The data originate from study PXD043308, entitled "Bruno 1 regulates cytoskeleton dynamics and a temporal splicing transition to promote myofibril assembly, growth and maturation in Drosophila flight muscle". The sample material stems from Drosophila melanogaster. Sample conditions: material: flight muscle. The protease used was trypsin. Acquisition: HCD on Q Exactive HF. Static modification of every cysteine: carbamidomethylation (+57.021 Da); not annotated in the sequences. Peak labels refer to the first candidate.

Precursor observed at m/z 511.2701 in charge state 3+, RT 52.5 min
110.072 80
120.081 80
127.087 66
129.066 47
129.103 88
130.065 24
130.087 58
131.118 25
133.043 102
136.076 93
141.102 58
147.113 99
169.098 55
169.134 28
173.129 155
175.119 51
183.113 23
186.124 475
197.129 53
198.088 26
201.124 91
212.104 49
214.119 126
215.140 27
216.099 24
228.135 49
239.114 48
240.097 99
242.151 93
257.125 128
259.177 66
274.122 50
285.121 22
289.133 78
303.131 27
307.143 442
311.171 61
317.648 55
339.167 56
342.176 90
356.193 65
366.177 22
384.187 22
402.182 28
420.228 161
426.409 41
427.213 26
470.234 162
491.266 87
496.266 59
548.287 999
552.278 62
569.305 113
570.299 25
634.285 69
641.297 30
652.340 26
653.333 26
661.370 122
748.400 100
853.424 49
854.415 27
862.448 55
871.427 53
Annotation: 147.113 is y1 | 307.143 is y2 | 420.228 is y3 | 491.266 is y4 | 548.287 is y5 | 661.370 is y6 | 748.400 is y7 | 862.448 is y8 | 214.119 is b2 | 342.176 is b3 | 470.234 is b4 | 569.305 is b5 | 871.427 is b8 | 129.103 is y1-H2O | 130.087 is y1-NH3 | 289.133 is y2-H2O | 552.278 is b5-NH3 | 652.340 is b6-H2O | 653.333 is b6-NH3 | 853.424 is b8-H2O | 186.124 is a2 | 129.066 is int GA | 173.129 is int VT-CO | 183.113 is int VT-H2O | 198.088 is int TN-H2O | 201.124 is int VT | 216.099 is int TN | 228.135 is int VQ | 242.151 is int IGA | 257.125 is int QQ | 274.122 is int LC | 285.121 is int TNS-H2O | 303.131 is int TNS | 356.193 is int VQQ | 402.182 is int GALC | 133.043 is imm C(cam)
First choice: NVQQVTNSIGALCK 99%
Explained intensity: 76%; Observed mass: 1530.788 Da